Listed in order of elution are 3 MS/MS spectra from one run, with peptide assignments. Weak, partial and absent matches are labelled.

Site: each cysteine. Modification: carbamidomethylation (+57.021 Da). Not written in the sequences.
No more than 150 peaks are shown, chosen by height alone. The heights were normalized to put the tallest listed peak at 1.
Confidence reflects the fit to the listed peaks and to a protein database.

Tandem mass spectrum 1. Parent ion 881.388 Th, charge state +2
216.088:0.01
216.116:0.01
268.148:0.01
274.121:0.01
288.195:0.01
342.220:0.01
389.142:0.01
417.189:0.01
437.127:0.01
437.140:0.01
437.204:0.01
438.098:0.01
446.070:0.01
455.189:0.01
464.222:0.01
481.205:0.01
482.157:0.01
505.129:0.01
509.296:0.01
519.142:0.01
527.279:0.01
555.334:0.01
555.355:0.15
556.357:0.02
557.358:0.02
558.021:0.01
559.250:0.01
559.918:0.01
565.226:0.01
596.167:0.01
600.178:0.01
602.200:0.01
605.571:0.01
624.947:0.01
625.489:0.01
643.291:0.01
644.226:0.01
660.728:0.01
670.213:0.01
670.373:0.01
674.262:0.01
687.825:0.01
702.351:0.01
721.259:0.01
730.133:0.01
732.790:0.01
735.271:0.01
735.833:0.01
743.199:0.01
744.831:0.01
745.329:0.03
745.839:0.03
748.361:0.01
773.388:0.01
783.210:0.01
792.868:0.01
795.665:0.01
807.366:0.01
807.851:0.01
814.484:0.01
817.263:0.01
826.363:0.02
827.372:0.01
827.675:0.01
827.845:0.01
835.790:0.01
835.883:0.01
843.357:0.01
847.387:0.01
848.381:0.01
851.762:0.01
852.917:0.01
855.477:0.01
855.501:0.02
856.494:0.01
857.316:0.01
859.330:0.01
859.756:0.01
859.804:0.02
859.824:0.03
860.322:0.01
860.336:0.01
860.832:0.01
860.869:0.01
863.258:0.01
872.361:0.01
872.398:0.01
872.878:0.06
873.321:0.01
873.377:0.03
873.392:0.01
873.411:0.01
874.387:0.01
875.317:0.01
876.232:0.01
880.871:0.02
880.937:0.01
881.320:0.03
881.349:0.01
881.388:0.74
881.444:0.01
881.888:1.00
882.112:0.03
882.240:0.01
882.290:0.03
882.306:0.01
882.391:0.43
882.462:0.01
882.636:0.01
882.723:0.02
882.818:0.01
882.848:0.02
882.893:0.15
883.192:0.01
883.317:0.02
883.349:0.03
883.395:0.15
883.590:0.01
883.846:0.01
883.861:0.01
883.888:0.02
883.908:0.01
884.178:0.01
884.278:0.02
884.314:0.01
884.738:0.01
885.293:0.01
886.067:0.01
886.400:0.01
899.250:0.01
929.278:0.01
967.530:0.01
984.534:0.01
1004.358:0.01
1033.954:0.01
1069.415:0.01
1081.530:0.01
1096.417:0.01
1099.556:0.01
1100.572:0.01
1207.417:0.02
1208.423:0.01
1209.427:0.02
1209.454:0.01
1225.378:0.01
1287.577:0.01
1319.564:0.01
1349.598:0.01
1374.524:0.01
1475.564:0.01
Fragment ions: y2 +IR (288.195) | y5 +PAV (555.355) | y6 +D (670.373) | y8 +GK (855.501) | y9 +E (984.534) | y10 +D (1099.556) | y13²⁺ +DNC (744.831) | b3 +SWD (389.142) | b10 (1207.417) | y13-H2O²⁺ (735.833) | b11-NH3²⁺ (644.226) | prec-NH3²⁺ (872.878) | prec²⁺ (881.388) | int DNCD (505.129) | int NCDE (519.142) | y5+i (556.357) | prec-NH3²⁺+i (873.377) | prec²⁺+i (881.888) | b10+i (1208.423)
Proposed sequence: SWDNCDEGKDPAVIR - 0.90
Theoretical neutral mass: 1760.7788 Da
Bond coverage: 8 of 14

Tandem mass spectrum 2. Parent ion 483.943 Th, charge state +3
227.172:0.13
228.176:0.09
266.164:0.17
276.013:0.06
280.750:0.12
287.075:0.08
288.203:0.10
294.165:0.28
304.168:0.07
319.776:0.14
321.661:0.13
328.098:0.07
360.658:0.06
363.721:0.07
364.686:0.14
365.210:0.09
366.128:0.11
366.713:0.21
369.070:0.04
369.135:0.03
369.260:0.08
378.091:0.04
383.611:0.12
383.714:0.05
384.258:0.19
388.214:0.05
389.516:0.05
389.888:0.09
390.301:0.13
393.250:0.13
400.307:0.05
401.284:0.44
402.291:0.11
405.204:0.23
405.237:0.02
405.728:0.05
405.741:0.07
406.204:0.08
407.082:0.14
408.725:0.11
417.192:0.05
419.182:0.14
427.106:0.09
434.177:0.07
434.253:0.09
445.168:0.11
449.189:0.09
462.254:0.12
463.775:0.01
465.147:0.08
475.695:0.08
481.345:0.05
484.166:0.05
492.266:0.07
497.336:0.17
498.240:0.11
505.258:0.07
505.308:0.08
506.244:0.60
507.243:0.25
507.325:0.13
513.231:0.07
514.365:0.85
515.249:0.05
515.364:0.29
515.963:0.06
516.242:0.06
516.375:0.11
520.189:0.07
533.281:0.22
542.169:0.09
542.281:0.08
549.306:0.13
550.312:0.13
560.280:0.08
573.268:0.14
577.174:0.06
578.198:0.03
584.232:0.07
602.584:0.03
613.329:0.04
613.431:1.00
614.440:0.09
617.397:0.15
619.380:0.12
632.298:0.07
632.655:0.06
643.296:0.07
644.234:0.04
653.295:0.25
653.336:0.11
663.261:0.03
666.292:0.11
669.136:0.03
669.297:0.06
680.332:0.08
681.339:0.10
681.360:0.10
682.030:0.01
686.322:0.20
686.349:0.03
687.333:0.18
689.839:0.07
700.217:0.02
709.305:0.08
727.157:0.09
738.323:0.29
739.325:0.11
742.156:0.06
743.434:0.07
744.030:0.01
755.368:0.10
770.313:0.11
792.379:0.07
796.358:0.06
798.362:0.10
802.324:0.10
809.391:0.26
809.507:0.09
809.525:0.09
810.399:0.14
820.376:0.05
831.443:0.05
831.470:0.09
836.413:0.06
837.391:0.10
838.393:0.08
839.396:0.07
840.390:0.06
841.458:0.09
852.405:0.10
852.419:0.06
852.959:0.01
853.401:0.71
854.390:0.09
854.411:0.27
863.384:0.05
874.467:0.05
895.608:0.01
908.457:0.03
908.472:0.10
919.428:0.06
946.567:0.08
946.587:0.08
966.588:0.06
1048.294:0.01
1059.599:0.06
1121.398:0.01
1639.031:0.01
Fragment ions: y2 +LR (288.203) | y3 +L (401.284) | y4 +L (514.365) | y5 +V (613.431) | y9 (1059.599) | b2 +RH (294.165) | b4 +PD (506.244) | b5 +Y (669.297) | b6 +S(-18.01) (738.323) | b7 +V (837.391) | y3-NH3 (384.258) | y4-NH3 (497.336) | b6-H2O²⁺ (360.658) | b7-NH3 (820.376) | b8-NH3 (919.428) | a2 (266.164) | int PDYS(-18.01) (445.168) | y3+i (402.291) | b4+i (507.243) | y4+i (515.364) | y5+i (614.440) | b6+i (739.325) | b7+i (838.393) | b7+2i (839.396)
Proposed sequence: RHPDYS(-18.01)VVLLLR - 0.85
Theoretical neutral mass: 1448.8252 Da
Bond coverage: 9 of 11

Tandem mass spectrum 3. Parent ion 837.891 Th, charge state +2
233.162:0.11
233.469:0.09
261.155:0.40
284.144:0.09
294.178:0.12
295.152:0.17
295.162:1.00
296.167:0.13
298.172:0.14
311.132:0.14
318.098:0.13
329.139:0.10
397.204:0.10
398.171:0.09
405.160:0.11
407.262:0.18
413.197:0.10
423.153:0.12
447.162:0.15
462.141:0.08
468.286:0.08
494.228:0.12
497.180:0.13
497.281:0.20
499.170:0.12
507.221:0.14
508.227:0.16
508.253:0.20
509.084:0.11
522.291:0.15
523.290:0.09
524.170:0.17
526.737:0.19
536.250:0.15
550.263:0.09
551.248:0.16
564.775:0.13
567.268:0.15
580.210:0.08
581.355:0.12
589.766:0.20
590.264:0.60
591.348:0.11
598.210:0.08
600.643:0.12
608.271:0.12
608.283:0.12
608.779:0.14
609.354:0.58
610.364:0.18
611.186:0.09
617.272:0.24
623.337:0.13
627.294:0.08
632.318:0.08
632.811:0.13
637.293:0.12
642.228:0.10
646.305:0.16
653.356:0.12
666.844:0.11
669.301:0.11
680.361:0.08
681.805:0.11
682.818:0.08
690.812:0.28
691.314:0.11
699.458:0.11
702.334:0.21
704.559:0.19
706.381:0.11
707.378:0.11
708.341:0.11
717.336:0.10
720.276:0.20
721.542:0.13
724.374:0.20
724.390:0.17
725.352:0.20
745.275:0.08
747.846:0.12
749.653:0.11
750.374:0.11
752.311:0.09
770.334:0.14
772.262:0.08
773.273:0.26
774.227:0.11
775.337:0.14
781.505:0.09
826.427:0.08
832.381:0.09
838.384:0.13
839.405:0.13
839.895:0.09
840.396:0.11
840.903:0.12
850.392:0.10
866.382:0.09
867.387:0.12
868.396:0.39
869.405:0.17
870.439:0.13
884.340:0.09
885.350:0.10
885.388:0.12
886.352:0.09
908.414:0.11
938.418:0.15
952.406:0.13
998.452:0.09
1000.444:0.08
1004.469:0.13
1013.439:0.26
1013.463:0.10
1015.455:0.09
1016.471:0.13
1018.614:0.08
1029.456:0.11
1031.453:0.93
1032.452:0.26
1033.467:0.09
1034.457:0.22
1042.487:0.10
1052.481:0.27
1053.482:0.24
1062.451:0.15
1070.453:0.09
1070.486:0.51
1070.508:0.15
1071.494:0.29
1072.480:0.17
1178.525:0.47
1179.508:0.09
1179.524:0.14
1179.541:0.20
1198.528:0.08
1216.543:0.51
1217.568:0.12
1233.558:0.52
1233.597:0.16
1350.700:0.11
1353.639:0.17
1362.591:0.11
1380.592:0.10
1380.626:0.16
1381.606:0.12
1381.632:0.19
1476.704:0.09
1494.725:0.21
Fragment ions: y2 +LY (295.162) | y10 (1179.508) | b4 (397.204) | b6 +VL (609.354) | b7 +D (724.390) | b11 (1070.508) | b12 +Y (1233.558) | b13 +F (1380.626) | b6-H2O (591.348) | b7-H2O (706.381) | b9-H2O (908.414) | b11-H2O (1052.481) | b13-H2O (1362.591) | y2+i (296.167) | b11-H2O+i (1053.482) | b13+i (1381.632)
Proposed sequence: TTPPVLDSDGSYFLY - 0.80

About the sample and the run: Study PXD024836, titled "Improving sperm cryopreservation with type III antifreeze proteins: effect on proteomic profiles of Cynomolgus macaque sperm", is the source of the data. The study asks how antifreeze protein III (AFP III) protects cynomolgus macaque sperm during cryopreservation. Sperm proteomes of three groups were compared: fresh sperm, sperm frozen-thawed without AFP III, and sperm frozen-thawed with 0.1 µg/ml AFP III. Recorded for this sample: organism: Macaca fascicularis; material: sperm. Proteins were digested with trypsin. Run on timsTOF Pro.